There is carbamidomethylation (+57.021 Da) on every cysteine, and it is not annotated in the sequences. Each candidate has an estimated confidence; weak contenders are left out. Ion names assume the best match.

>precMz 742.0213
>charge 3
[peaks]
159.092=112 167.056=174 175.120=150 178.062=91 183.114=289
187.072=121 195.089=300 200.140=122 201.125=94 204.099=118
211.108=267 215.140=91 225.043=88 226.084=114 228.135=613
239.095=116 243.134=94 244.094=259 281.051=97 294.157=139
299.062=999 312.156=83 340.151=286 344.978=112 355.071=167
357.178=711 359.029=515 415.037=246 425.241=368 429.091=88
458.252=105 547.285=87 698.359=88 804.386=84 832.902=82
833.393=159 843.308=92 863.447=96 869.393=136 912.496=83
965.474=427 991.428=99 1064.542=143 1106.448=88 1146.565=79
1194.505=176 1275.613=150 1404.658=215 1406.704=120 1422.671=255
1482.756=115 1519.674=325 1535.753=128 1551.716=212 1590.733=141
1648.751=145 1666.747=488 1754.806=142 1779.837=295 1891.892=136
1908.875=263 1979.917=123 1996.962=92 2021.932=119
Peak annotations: y2-NH3 = 187.07 | a2 = 200.14 | y2 = 204.10 | b2-NH3 = 211.11 | b2 = 228.14 | b3-NH3 = 340.15 | b3 = 357.18 | y7 = 843.31 | y15-NH3 2+ = 869.39 | y10 = 1194.51 | y13-NH3 = 1519.67 | y15 = 1754.81 | y17-NH3 = 1979.92
Assignment: LNELFAQTLHTLHDEEENA
Match confidence: fairly confident, 90%
Modifications: none
Molecular formula: C96H146N26O35
Precursor error: -1.0 ppm
Bond coverage: 6 of 18
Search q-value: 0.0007
Organism: Enterobacter cloacae
Precursor neutral mass: 2223.042 Da

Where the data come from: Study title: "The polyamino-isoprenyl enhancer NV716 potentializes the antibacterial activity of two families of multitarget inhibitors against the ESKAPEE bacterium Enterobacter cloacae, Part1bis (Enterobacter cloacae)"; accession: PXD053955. Sample from Enterobacter cloacae. Experimental condition: strain: ATCC 23355; material: cell lysate; extract: streptavidin enrichment of click-labelled proteins. Digested with trypsin. What were the spectra measured on? Q Exactive Plus. The software merged each recognised isotope cluster into one peak at charge 1.